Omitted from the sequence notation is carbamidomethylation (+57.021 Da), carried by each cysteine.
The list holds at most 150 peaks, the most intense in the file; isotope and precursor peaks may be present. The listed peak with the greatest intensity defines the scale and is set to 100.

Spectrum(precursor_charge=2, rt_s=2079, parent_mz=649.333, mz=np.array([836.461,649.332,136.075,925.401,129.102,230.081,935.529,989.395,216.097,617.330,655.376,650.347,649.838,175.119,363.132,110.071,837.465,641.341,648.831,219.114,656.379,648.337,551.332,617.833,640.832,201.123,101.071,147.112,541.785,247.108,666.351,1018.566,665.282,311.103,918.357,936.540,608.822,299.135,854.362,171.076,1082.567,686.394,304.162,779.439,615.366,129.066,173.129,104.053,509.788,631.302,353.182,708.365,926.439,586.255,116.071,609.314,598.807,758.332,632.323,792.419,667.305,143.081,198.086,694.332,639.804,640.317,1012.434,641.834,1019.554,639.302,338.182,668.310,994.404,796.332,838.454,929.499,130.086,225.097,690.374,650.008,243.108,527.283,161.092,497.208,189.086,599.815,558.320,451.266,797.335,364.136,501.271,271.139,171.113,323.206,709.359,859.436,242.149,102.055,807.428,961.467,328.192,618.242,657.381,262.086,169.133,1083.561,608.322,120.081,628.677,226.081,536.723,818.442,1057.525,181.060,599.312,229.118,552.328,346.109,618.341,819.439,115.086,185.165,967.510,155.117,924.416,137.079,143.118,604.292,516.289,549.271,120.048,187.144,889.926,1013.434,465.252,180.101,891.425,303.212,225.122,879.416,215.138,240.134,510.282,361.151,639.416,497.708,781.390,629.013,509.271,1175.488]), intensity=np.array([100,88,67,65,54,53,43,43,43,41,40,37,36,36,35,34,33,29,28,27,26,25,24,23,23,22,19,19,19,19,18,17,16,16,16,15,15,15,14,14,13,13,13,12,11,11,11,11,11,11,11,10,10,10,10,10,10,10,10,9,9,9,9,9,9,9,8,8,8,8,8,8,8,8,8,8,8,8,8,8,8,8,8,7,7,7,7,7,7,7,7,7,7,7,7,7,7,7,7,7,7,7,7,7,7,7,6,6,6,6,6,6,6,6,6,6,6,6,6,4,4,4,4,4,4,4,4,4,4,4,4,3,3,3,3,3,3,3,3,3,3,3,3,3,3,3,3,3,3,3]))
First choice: TNM[+15.9949]VGLDTFRK
Confidence in the match: 99%
PTMs: oxidation on M3
Formula: C55H92N16O18S
Explained intensity: 36%
Cleavages seen: 9 of 10
Protein match: Uncharacterized protein (A0A7M7H3I1)
Position in protein: 228-238
Protein's organism: Nasonia vitripennis
Precursor neutral mass: 1296.651 Da
Residues whose order the peaks leave open: T8-F9
Fragment assignments: 147.11 = y1, 303.21 = y2, 551.33 = y4, 666.35 = y5, 779.44 = y6, 836.46 = y7, 935.53 = y8, 1082.57 = y9, 541.79 = y9++, 598.81 = y10++, 216.10 = b2, 363.13 = b3, 129.10 = y1-H2O, 130.09 = y1-NH3, 1018.57 = y9-CH4SO, 509.79 = y9-CH4SO++, 198.09 = b2-H2O, 299.14 = b3-CH4SO, 346.11 = b3-NH3, 617.33 = precursor-CH4SO++, 649.33 = precursor++, 361.15 = internal NM[+15.9949]V, 104.05 = M immonium, 120.08 = F immonium, 364.14 = b3 isotope, 599.31 = y10++ isotope, 599.82 = y10++ 2nd isotope, 617.83 = precursor-CH4SO++ isotope, 618.34 = precursor-CH4SO++ 2nd isotope, 649.84 = precursor++ isotope, 837.47 = y7 isotope, 936.54 = y8 isotope, 1083.56 = y9 isotope

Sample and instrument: Biological source: Nasonia vitripennis. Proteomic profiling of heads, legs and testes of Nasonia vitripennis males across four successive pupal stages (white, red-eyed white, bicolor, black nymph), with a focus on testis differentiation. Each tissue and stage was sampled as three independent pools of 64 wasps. The proteins were cleaved with trypsin. For these measurements the instrument was Q Exactive HF.